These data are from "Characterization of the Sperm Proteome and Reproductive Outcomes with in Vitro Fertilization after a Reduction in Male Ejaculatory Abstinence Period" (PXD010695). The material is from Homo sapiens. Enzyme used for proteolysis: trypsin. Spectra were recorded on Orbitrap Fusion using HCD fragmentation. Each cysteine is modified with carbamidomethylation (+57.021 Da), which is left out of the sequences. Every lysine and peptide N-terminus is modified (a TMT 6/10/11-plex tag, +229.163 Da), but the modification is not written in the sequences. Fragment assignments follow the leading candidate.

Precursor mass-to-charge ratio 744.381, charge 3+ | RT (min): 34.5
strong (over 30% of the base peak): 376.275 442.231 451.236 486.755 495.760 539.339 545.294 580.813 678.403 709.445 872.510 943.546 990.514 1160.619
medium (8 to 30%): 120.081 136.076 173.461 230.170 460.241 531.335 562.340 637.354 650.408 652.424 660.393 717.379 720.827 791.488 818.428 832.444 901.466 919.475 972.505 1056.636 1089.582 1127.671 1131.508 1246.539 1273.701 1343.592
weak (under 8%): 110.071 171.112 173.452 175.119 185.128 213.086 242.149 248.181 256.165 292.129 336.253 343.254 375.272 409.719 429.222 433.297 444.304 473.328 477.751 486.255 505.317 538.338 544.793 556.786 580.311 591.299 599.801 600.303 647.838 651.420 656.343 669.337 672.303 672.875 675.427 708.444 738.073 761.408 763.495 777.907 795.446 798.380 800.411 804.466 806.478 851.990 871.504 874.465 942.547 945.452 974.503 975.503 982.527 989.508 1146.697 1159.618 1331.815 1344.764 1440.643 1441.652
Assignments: 175.119 (y1 +R); 669.337 (y5); 798.380 (y6 +E); 945.452 (y7 +F); 1131.508 (y9 +GE); 1246.539 (y10 +D); 1343.592 (y11 +P); 672.303 (y11++); 1440.643 (y12 +P); 720.827 (y12++); 444.304 (b2 +TI); 531.335 (b3 +S); 678.403 (b4 +F); 791.488 (b5 +I); 660.393 (b4-H2O); 650.408 (a4); 763.495 (a5); 120.081 (immonium F); 136.076 (immonium Y); 230.170 (tag ion); 1441.652 (y12 M+1)
Putative peptide: TISFIPPDGEFELMSYR, probability 90%
PTMs: only the fixed ones | Elemental formula: C100[13C]4H156N21[15N]O30S | Calculated monoisotopic mass: 2230.1183 Da | Intensity explained: 17% | Cleavages seen: 11 of 16 | Source protein: AP-1 complex subunit mu-1 (AP1M1, Q9BXS5) | Protein's organism: Homo sapiens | Order taken from the database: T1-I2, G9-E10, L13-Y16